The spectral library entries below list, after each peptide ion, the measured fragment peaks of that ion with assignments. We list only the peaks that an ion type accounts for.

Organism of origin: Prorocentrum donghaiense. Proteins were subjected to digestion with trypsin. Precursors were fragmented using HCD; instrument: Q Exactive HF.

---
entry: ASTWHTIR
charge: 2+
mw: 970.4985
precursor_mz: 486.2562
peak_mz: [110.071, 112.087, 129.112, 131.081, 158.092, 159.076, 159.091, 175.119, 187.144, 189.086, 197.128, 215.138, 239.113, 242.112, 288.202, 324.143, 389.250, 508.301, 526.309, 712.389, 813.434]
intensity: [580, 53, 53, 233, 78, 194, 887, 738, 197, 44, 54, 146, 43, 184, 137, 62, 450, 138, 1000, 506, 206]
ann: ["Imm-H", "Imm-R-NH3", "Imm-R", "a2+", "y1-NH3+", "b2+", "Imm-W", "y1+", "int. TI-CO", "int. ST", "int. TI-H2O", "int. TI", "int. HT", "b3-H2O+", "y2+", "int. WH", "y3+", "y4-H2O+", "y4+", "y5+", "y6+"]
Match confidence: very high, 99%

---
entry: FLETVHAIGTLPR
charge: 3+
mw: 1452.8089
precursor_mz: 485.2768
peak_mz: [110.071, 120.081, 171.112, 175.118, 209.103, 209.139, 213.087, 231.096, 233.164, 237.133, 243.133, 255.144, 261.158, 272.171, 338.182, 432.755, 467.223, 543.324, 656.406, 727.444, 864.498]
intensity: [245, 1000, 11, 22, 57, 15, 22, 12, 293, 24, 15, 49, 41, 42, 14, 12, 14, 143, 127, 168, 95]
ann: ["Imm-H", "Imm-F", "int. IG", "y1+", "int. HA", "int. VH-CO", "int. ET-H2O", "int. ET", "a2+", "int. VH", "int. LE", "y2-NH3+", "b2+", "y2+", "int. TVH", "y8++", "int. ETVH", "y5+", "y6+", "y7+", "y8+"]
Match confidence: very high, 99%

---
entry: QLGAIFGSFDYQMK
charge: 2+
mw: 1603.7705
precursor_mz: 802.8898
peak_mz: [101.071, 120.081, 129.102, 130.086, 136.076, 147.112, 214.154, 225.123, 242.149, 278.152, 282.146, 292.130, 299.170, 352.198, 353.181, 370.210, 405.212, 569.271, 975.420, 1122.492]
intensity: [176, 475, 320, 128, 528, 225, 301, 216, 1000, 106, 109, 90, 115, 123, 256, 107, 244, 162, 146, 182]
ann: ["a1+", "Imm-F", "y1-H2O+", "y1-NH3+", "Imm-Y", "y1+", "a2+", "b2-NH3+", "b2+", "y2+", "b3-NH3+", "int. FGS", "b3+", "b4-H2O+", "b4-NH3+", "b4+", "int. IFGS", "y4+", "y8+", "y9+"]
Match confidence: very high, 99%